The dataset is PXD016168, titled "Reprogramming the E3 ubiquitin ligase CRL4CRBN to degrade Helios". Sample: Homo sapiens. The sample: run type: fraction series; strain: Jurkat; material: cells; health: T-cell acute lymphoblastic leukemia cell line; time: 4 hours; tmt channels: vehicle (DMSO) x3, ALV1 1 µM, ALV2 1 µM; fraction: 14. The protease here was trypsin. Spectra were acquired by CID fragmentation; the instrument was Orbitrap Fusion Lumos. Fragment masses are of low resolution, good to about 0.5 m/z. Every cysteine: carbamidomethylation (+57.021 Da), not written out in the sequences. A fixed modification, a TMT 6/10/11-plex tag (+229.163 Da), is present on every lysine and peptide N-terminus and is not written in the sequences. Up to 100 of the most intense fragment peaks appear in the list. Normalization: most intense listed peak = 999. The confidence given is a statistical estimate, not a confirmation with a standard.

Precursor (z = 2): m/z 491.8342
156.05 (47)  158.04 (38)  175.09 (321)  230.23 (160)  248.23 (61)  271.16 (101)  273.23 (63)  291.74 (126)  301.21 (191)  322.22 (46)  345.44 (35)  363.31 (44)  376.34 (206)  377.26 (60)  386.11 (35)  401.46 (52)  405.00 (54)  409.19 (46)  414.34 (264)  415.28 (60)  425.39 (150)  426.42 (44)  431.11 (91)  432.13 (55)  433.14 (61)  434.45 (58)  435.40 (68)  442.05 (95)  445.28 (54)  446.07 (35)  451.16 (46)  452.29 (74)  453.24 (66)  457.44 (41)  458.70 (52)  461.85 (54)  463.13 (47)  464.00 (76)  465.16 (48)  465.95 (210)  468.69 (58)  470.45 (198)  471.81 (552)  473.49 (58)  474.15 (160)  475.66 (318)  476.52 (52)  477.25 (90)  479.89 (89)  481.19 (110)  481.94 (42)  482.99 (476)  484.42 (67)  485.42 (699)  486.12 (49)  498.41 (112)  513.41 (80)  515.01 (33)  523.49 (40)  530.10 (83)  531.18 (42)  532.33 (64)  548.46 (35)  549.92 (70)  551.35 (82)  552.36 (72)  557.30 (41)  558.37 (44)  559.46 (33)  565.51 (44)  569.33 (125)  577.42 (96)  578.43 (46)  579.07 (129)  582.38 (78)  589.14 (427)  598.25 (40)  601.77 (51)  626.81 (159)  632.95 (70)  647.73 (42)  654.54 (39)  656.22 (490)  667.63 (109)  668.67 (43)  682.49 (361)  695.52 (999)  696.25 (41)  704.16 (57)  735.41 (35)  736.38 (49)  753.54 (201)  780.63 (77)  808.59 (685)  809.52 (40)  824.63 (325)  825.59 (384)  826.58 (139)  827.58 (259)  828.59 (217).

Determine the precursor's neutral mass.
981.654 Da; that is (m/z − 1.00728) times 2.

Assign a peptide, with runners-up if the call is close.
ALAPLLR, 0.99

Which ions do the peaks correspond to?
175.09 = y1+; 271.16 = y2-NH3+; 273.23 = a1+; 301.21 = b1+; 401.46 = y3+; 414.34 = b2+; 415.28 = b2+ M+1; 457.44 = a3+; 482.99 = precursor-H2O++; 485.42 = b3+; 498.41 = y4+; 551.35 = y5-H2O+; 569.33 = y5+; 582.38 = b4+; 682.49 = y6+; 695.52 = b5+; 808.59 = b6+; 809.52 = b6+ M+1

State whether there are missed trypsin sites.
Zero missed sites.

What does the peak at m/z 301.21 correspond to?
You are looking at b1+ at m/z 301.21, which corresponds to the first residue (A), charge 1+.